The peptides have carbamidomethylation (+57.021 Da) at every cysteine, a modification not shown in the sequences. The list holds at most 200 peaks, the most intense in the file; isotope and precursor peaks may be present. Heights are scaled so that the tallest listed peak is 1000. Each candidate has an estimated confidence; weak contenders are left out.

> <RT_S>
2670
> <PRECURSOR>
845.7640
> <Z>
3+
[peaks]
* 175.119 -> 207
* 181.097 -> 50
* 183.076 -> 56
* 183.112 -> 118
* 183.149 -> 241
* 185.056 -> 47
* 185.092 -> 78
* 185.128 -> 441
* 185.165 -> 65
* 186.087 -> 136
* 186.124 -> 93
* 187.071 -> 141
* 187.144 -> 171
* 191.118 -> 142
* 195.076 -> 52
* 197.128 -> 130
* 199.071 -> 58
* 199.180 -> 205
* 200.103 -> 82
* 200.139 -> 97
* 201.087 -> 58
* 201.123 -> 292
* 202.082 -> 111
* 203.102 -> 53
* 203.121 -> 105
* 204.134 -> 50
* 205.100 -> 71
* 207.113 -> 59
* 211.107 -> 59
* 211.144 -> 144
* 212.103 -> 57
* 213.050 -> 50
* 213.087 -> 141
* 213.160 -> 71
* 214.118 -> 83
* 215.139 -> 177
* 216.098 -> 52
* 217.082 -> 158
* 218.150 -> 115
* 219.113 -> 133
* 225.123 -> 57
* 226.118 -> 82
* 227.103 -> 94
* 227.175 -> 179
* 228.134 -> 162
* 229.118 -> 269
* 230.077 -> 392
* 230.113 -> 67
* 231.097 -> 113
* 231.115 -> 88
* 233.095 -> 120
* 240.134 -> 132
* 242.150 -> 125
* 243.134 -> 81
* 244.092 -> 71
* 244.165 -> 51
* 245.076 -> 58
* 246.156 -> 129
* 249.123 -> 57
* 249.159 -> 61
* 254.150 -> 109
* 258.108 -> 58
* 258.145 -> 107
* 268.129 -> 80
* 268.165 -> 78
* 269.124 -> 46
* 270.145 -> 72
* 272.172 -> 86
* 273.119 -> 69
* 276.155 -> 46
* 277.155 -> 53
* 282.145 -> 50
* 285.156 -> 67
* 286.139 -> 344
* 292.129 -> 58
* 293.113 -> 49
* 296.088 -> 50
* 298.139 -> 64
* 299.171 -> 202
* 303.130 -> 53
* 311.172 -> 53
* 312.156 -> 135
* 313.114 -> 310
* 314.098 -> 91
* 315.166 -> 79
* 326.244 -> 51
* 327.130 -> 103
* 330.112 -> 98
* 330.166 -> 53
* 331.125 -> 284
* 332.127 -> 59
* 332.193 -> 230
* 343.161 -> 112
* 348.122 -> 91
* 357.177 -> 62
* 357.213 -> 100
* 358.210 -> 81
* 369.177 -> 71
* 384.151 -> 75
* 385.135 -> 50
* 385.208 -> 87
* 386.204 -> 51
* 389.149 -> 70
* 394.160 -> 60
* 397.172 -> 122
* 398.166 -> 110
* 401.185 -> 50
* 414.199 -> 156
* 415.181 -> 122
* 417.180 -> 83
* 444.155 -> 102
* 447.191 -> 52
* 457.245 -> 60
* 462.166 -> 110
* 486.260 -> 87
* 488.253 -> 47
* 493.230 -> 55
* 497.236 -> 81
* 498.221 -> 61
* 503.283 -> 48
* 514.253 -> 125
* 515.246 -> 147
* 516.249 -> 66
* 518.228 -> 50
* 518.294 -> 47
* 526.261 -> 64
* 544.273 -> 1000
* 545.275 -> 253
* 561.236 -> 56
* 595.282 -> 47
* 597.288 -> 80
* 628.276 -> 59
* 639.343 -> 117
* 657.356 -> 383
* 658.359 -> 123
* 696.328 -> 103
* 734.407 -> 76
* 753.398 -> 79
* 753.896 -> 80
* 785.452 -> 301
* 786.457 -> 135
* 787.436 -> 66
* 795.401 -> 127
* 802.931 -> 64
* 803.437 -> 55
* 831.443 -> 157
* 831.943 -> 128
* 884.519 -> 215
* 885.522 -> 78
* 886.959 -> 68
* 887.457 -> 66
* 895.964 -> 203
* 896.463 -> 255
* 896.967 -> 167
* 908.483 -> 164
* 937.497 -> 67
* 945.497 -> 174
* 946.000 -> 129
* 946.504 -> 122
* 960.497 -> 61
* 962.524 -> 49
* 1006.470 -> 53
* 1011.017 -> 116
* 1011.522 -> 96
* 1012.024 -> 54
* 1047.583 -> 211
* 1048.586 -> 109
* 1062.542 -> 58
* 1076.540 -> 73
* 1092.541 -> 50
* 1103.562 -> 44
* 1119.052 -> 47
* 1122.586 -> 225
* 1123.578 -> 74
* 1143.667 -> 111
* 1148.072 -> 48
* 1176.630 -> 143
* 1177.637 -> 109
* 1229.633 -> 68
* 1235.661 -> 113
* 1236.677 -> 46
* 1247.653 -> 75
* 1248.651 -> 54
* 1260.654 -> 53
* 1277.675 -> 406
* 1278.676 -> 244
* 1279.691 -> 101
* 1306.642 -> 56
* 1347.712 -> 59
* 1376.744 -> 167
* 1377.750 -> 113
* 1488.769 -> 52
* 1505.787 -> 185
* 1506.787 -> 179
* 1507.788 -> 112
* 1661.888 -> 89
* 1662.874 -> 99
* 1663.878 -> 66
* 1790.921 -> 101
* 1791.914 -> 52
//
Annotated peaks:
218.150,y2 +AK
332.193,y3 +N
544.273,y5 +PD
657.356,y6 +L
785.452,y7 +K
884.519,y8 +V
1047.583,y9 +Y
1176.630,y10 +E
1277.675,y11 +T
639.343,y11++
1376.744,y12 +V
1505.787,y13 +E
753.398,y13++
802.931,y14++ +V
1661.888,y15 +G
831.443,y15++
1790.921,y16 +E
895.964,y16++
945.497,y17++ +V
1011.017,y18++ +M
1119.052,y20++ +DT
185.128,b2 +AL
299.171,b3 +N
414.199,b4 +D
515.246,b5 +T
200.139,y2-H2O
201.123,y2-NH3
315.166,y3-NH3
526.261,y5-H2O
1260.654,y11-NH3
1488.769,y13-NH3
886.959,y16-H2O++
282.145,b3-NH3
397.172,b4-NH3
497.236,b5-H2O
498.221,b5-NH3
628.276,b6-H2O
386.204,a4
268.129,int VEG-H2O
286.139,int VEG
312.156,int EVT-H2O
313.114,int NDT-H2O
327.130,int PDN
330.112,int DTM-H2O
330.166,int EVT
331.125,int NDT
343.161,int LND
348.122,int DTM
385.208,int VEGV
394.160,int TEY
398.166,int PDNA
415.181,int EGVE
417.180,int MVEG
447.191,int DTMV
462.166,int NDTM
493.230,int VTEY
332.127,int NDT iso1
516.249,b5 iso1
545.275,y5 iso1
658.359,y6 iso1
753.896,y13++ iso1
786.457,y7 iso1
803.437,y14++ iso1
831.943,y15++ iso1
885.522,y8 iso1
887.457,y16-H2O++ iso1
896.463,y16++ iso1
896.967,y16++ iso2
946.000,y17++ iso1
946.504,y17++ iso2
1011.522,y18++ iso1
1012.024,y18++ iso2
1048.586,y9 iso1
1177.637,y10 iso1
1278.676,y11 iso1
1377.750,y12 iso1
1506.787,y13 iso1
1507.788,y13 iso2
1791.914,y16 iso1
Top candidate: ALNDTMVEGVEVTEYVKLPDNAK, 99%
Calculated monoisotopic mass: 2534.2574 Da | Explained intensity: 52% | Backbone bonds with an ion: 19 of 22 | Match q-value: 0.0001 | Protein's organism: Roseburia intestinalis | Order not fixed by the main ion series: A1-L2, P19-D20, A22-K23

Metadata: This sample is of Roseburia intestinalis L1-82 origin. Conditions of this sample: strain: L1-82; genome: PRJNA30005; medium: YCFA with 0.5% glucose; time: mid-exponential phase. Protease for the digest: trypsin. Precursors were fragmented using HCD; instrument: Q Exactive.